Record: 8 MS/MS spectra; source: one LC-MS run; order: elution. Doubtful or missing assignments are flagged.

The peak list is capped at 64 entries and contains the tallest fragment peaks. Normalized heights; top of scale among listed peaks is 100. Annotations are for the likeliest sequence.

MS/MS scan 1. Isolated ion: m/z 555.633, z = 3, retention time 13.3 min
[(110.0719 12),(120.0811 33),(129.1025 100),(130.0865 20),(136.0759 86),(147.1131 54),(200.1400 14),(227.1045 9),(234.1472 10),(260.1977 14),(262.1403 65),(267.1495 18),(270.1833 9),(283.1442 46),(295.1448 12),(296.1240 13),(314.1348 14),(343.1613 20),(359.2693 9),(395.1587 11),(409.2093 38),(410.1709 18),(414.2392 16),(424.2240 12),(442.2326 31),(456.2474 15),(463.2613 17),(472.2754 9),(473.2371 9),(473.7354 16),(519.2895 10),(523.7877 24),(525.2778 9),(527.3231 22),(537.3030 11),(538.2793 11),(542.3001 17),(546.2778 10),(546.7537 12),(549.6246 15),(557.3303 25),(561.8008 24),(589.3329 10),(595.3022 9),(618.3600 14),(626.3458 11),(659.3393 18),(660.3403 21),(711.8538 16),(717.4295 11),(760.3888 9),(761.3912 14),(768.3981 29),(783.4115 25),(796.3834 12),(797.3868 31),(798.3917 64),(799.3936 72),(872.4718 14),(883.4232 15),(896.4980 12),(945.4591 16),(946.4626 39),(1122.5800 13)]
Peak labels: [(147.1131, "y1"), (234.1472, "y2"), (589.3329, "y6"), (783.4115, "y8"), (896.4980, "y9"), (1122.5800, "y11"), (561.8008, "y11²⁺"), (711.8538, "y14²⁺"), (542.3001, "b5"), (768.3981, "b7"), (538.2793, "b10²⁺"), (595.3022, "b11²⁺"), (129.1025, "y1-H2O"), (130.0865, "y1-NH3"), (549.6246, "prec-NH3³⁺"), (110.0719, "immonium H")]
Best hit: KLGENPELGHNLGASK as its M+1 isotope
Confidence in the match: tentative
Other contenders: KLGENPEIGHNLGASK as its M+1 isotope (tentative)
Precursor neutral mass: 1663.877 Da (M+1 peak)

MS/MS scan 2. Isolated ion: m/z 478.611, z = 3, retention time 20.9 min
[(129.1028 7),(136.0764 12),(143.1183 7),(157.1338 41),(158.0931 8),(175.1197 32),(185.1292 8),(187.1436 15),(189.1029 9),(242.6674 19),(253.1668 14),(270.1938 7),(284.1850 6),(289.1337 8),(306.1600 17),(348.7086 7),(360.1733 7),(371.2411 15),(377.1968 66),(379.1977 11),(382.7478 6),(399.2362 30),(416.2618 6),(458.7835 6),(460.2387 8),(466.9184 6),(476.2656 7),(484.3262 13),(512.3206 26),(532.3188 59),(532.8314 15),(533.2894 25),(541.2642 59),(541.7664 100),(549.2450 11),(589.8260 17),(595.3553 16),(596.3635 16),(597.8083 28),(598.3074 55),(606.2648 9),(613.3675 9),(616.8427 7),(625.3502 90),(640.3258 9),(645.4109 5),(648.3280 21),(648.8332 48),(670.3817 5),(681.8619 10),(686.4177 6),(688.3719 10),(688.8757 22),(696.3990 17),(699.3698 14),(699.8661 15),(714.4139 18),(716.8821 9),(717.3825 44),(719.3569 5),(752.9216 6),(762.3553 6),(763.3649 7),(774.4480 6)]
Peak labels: [(175.1197, "y1"), (532.3188, "y5"), (645.4109, "y6"), (774.4480, "y7"), (458.7835, "y8²⁺"), (589.8260, "y10²⁺"), (625.3502, "y11²⁺"), (185.1292, "b2"), (158.0931, "y1-NH3"), (616.8427, "y11-NH3²⁺"), (157.1338, "a2")]
Best hit: AIADFK[Methyl]ELTAGKR
Confidence in the match: fairly confident
Protein's organism: Methanococcus maripaludis
Precursor neutral mass: 1432.811 Da
Order not shown by the fragments: A1-I2, D4-F5, T9-K12

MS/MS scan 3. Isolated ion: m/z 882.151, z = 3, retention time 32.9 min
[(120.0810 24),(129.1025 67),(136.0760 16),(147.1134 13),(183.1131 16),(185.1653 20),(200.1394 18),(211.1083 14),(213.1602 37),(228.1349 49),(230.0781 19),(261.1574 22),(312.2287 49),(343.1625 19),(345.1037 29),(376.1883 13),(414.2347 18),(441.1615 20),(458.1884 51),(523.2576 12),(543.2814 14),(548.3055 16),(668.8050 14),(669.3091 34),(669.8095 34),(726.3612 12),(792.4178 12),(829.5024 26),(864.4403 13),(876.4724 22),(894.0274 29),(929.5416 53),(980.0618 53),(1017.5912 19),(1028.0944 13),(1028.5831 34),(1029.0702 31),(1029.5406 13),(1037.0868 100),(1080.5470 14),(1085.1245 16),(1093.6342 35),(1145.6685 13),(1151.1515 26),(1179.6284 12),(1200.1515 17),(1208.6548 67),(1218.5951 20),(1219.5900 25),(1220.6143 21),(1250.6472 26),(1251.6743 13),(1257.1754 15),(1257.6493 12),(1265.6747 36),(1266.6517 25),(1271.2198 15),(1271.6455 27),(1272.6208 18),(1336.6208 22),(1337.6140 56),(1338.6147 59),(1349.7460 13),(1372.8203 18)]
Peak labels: [(147.1134, "y1"), (261.1574, "y2"), (548.3055, "y5"), (1017.5912, "y9"), (1372.8203, "y12"), (829.5024, "y15²⁺"), (894.0274, "y16²⁺"), (929.5416, "y17²⁺"), (980.0618, "y18²⁺"), (1037.0868, "y19²⁺"), (1093.6342, "y20²⁺"), (1151.1515, "y21²⁺"), (1208.6548, "y22²⁺"), (1265.6747, "y23²⁺"), (228.1349, "b2"), (343.1625, "b3"), (458.1884, "b4"), (129.1025, "y1-H2O"), (1028.5831, "y19-NH3²⁺"), (1085.1245, "y20-NH3²⁺"), (1200.1515, "y22-NH3²⁺"), (1257.1754, "y23-NH3²⁺"), (211.1083, "b2-NH3"), (441.1615, "b4-NH3"), (200.1394, "a2"), (230.0781, "int ND"), (345.1037, "int NDD")]
Best hit: INDDLNTAESVVNLKLDKISSLNK as its M+1 isotope
Confidence in the match: confident
Protein's organism: Methanococcus maripaludis
Precursor neutral mass: 2643.431 Da (M+1 peak)
Order not shown by the fragments: S10-V12, N13-K15, L16-I19, S20-L22

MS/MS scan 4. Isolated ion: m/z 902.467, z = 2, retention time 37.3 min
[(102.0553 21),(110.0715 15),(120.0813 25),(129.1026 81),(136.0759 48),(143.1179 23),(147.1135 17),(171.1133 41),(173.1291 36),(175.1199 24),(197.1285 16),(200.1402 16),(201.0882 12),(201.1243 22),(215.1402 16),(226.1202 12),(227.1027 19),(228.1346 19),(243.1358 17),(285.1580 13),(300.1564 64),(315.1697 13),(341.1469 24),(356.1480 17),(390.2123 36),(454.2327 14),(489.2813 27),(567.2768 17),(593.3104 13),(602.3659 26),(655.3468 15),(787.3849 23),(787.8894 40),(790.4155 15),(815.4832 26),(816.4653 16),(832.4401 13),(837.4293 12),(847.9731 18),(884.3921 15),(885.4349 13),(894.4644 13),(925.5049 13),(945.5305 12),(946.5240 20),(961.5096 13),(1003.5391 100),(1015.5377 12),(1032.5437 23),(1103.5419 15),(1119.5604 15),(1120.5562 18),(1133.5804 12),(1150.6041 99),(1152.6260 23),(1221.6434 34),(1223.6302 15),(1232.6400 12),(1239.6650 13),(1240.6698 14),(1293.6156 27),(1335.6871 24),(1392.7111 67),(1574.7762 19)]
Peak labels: [(175.1199, "y1"), (390.2123, "y3"), (489.2813, "y4"), (602.3659, "y5"), (815.4832, "y7"), (171.1133, "b2"), (300.1564, "b3"), (567.2768, "b6"), (143.1179, "a2"), (102.0553, "immonium E"), (120.0813, "immonium F")]
Best hit: VAEIGN[Ammonia-loss]AFGM[Oxidation]NVLVNTR
Confidence in the match: doubtful
Other contenders: VAEIGNAFGM[Oxidation]N[Ammonia-loss]VLVNTR (doubtful)
Precursor neutral mass: 1802.919 Da

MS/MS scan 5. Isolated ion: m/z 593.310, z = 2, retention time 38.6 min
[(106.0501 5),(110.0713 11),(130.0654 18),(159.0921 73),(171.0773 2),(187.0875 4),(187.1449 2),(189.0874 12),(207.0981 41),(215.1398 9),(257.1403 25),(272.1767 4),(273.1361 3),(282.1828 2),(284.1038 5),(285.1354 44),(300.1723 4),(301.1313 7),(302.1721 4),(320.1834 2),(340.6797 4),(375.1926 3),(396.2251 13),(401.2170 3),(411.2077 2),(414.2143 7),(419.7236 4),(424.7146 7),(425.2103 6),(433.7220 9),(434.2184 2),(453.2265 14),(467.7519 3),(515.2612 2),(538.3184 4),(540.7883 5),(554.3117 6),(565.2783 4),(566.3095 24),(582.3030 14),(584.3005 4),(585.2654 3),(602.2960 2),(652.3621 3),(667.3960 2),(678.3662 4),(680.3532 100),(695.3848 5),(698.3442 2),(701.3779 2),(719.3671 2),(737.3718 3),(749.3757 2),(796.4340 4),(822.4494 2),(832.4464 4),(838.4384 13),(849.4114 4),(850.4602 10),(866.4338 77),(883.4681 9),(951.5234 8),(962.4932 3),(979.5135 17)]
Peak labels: [(106.0501, "y1"), (207.0981, "y2"), (320.1834, "y3"), (285.1354, "b2"), (453.2265, "b4"), (566.3095, "b5"), (680.3532, "b6"), (340.6797, "b6²⁺"), (866.4338, "b7"), (433.7220, "b7²⁺"), (979.5135, "b8"), (540.7883, "b9²⁺"), (189.0874, "y2-H2O"), (302.1721, "y3-H2O"), (602.2960, "y5-H2O"), (883.4681, "y8-H2O"), (849.4114, "b7-NH3"), (424.7146, "b7-H2O²⁺"), (425.2103, "b7-NH3²⁺"), (962.4932, "b8-NH3"), (257.1403, "a2"), (538.3184, "a5"), (652.3621, "a6"), (838.4384, "a7"), (951.5234, "a8"), (584.3005, "prec-H2O²⁺"), (187.1449, "int LT-CO"), (215.1398, "int LT"), (272.1767, "int WL-CO"), (273.1361, "int NW-CO"), (282.1828, "int PAI"), (300.1723, "int WL"), (301.1313, "int NW"), (396.2251, "int PAIN"), (401.2170, "int WLT"), (414.2143, "int INW"), (515.2612, "int NWLT"), (582.3030, "int PAINW"), (695.3848, "int PAINWL"), (110.0713, "immonium H"), (159.0921, "immonium W")]
Best hit: HFPAINWLTS
Confidence in the match: confident
Protein's organism: Methanococcus maripaludis
Precursor neutral mass: 1184.605 Da
Order not shown by the fragments: H1-F2, P3-A4

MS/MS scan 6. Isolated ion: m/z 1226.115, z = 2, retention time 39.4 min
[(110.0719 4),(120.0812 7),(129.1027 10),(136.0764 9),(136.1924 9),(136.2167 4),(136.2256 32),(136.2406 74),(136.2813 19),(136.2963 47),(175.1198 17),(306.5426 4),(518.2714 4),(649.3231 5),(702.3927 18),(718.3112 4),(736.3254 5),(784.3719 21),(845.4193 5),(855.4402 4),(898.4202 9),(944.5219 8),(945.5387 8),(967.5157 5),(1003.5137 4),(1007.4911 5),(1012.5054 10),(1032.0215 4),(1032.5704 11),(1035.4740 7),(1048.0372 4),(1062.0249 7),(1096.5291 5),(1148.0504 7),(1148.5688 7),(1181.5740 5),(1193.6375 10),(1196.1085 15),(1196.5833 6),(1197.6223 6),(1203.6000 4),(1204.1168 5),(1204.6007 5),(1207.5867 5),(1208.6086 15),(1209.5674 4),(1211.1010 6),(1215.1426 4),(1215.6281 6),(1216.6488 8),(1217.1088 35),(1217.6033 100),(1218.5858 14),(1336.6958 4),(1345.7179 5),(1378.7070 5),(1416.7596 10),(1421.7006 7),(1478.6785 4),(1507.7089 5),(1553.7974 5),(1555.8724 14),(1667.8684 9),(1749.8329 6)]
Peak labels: [(175.1198, "y1"), (518.2714, "y5"), (702.3927, "y7"), (944.5219, "y9"), (1416.7596, "y13"), (1667.8684, "y15"), (784.3719, "b6"), (898.4202, "b7"), (1035.4740, "b8"), (1507.7089, "b12"), (1749.8329, "b14"), (1203.6000, "y11-NH3"), (1217.1088, "prec-H2O²⁺"), (1217.6033, "prec-NH3²⁺"), (110.0719, "immonium H"), (120.0812, "immonium F")]
Best hit: FIQMLENHPVFELEALGASQR with a sodium ion in place of a proton (+21.982 Da); the site is not settled
Confidence in the match: tentative
Precursor neutral mass: 2450.215 Da

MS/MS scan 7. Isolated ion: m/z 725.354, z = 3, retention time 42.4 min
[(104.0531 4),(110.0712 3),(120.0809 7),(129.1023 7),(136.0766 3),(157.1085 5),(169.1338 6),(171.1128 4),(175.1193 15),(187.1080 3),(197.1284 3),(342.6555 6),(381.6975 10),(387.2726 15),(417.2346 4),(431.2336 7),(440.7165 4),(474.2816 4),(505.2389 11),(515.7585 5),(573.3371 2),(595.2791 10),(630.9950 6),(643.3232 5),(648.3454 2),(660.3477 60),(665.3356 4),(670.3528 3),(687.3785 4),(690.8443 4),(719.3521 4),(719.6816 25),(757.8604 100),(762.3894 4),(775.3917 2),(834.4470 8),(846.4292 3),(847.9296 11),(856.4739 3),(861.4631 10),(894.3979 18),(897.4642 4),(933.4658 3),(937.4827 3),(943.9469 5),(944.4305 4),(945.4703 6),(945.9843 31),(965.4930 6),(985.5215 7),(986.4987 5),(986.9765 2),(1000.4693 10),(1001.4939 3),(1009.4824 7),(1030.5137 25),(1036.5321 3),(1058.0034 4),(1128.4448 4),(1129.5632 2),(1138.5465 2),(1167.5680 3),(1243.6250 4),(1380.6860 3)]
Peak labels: [(175.1193, "y1"), (387.2726, "y3"), (573.3371, "y5"), (687.3785, "y6"), (834.4470, "y7"), (965.4930, "y8"), (1036.5321, "y9"), (1167.5680, "y10"), (757.8604, "y13²⁺"), (1009.4824, "y17²⁺"), (660.3477, "b5"), (856.4739, "b7"), (1138.5465, "b9"), (894.3979, "b15²⁺"), (1000.4693, "b17²⁺"), (157.1085, "y1-H2O"), (670.3528, "y6-NH3"), (643.3232, "b5-NH3"), (719.3521, "prec-H2O³⁺"), (719.6816, "prec-NH3³⁺"), (169.1338, "int PV-CO"), (197.1284, "int PV"), (104.0531, "immonium M"), (120.0809, "immonium F")]
Best hit: RQFLDPVEMAMFNADVIR and a sodium ion in place of a proton (+21.982 Da), position not fixed by the fragments
Confidence in the match: fairly confident
Protein's organism: Methanococcus maripaludis
Precursor neutral mass: 2173.040 Da

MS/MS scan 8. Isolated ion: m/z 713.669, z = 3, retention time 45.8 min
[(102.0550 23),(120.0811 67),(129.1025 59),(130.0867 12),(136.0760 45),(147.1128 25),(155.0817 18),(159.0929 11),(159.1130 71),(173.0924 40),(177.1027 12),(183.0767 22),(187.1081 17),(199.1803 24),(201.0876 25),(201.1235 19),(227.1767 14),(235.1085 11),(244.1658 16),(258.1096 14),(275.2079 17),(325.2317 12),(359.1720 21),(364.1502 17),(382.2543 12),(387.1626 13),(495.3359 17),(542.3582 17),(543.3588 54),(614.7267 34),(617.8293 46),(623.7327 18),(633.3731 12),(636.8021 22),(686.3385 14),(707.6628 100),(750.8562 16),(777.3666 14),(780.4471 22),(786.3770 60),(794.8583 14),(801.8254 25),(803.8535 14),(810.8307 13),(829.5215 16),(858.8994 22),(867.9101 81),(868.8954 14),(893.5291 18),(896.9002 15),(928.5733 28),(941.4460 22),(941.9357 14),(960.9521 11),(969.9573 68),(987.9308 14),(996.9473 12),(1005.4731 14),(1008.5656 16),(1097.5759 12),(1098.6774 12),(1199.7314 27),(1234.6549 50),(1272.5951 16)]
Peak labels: [(147.1128, "y1"), (275.2079, "y2"), (633.3731, "y5"), (780.4471, "y6"), (893.5291, "y7"), (1008.5656, "y8"), (1234.6549, "y10"), (617.8293, "y10²⁺"), (750.8562, "y12²⁺"), (786.3770, "y13²⁺"), (867.9101, "y14²⁺"), (941.4460, "y15²⁺"), (969.9573, "y16²⁺"), (1005.4731, "y17²⁺"), (201.0876, "b2"), (258.1096, "b3"), (996.9473, "b17²⁺"), (129.1025, "y1-H2O"), (130.0867, "y1-NH3"), (777.3666, "y13-H2O²⁺"), (858.8994, "y14-H2O²⁺"), (960.9521, "y16-H2O²⁺"), (183.0767, "b2-H2O"), (387.1626, "b4-H2O"), (987.9308, "b17-H2O²⁺"), (102.0550, "a1"), (173.0924, "a2"), (707.6628, "prec-H2O³⁺"), (235.1085, "int YA"), (120.0811, "immonium F"), (136.0760, "immonium Y")]
Best hit: EAGFYAEVPEDLFNLMKK with a calcium ion in place of two protons (+37.947 Da) (unlocalised)
Confidence in the match: fairly confident
Protein's organism: Methanococcus maripaludis
Precursor neutral mass: 2137.985 Da

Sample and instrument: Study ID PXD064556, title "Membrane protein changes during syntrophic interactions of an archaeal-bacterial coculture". The study covers Nitratidesulfovibrio vulgaris str. Hildenborough and Methanococcus maripaludis S2. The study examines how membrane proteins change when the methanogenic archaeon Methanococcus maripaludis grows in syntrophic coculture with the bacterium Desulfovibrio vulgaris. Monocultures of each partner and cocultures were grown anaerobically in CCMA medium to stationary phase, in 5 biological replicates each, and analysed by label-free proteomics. Stationary-phase cells pelleted, washed, sonicated in Tris; 100 µg protein reduced, alkylated and trypsin-digested by protein aggregation capture; peptides analysed by EASY nanoLC1000 with Orbitrap Exploris 480 MS/MS, label-free. The sample: treatment: monoculture; material: whole cells; medium: CCMA medium, anaerobic, 37 °C; time: stationary phase. Proteins were cut into peptides with trypsin. Data were collected with HCD fragmentation on Orbitrap Exploris 480.